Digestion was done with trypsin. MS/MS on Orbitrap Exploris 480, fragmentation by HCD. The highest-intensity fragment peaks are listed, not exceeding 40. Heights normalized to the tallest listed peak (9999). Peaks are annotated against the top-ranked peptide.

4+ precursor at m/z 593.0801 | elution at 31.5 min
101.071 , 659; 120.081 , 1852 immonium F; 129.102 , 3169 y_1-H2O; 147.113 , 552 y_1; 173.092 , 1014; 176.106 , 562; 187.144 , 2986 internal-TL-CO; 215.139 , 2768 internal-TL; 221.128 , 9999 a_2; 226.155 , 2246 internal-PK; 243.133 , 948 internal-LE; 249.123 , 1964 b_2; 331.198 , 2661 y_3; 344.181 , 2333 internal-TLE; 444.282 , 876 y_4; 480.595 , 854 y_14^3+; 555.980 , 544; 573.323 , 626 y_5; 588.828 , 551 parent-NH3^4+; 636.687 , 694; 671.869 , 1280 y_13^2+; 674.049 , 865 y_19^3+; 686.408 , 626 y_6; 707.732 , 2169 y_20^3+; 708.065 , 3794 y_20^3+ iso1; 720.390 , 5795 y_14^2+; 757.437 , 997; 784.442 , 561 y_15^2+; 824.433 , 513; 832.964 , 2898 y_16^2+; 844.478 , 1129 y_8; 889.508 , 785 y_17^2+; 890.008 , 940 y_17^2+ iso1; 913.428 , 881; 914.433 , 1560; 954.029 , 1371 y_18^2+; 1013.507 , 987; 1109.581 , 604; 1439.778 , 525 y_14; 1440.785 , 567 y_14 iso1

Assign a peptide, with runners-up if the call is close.
1) TFTLELPKPPSGEKSAIELPSK (confident)

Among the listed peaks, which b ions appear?
b2.

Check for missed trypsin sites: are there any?
1, located after K14.